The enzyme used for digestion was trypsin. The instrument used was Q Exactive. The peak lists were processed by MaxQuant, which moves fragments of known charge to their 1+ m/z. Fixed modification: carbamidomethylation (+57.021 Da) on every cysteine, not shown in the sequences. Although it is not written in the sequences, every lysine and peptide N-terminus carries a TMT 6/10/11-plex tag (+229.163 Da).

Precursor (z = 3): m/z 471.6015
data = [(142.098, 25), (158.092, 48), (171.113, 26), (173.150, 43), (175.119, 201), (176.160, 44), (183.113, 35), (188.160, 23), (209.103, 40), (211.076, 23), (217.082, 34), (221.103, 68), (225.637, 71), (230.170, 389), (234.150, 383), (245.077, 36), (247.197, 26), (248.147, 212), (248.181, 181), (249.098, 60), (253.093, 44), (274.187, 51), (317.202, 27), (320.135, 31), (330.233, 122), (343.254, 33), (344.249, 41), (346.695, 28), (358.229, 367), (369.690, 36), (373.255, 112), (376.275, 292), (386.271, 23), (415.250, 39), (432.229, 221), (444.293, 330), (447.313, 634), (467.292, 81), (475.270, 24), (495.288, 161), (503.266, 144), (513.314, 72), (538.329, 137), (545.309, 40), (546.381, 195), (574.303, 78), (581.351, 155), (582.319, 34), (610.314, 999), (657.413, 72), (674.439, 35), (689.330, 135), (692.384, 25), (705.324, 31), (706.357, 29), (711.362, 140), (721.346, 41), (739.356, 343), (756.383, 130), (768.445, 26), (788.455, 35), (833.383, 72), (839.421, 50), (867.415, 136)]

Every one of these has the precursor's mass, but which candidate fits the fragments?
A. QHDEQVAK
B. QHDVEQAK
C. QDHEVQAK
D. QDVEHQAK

QHDEQVAK (A).

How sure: secure
Peak assignments: internal VA at 171.113; internal DE-CO at 217.082; tag ion at 230.170; internal DE at 245.077; b2 2+ at 248.147; internal HD at 253.093; a1 at 330.233; b1 at 358.229; y1 at 376.275; y2 at 447.313; a2 at 467.292; b2 at 495.288; y3 at 546.381; a3 at 582.319; b3 at 610.314; y4-NH3 at 657.413; y4 at 674.439; a4 at 711.362; b4-H2O at 721.346; b4 at 739.356; a5 at 839.421; b5 at 867.415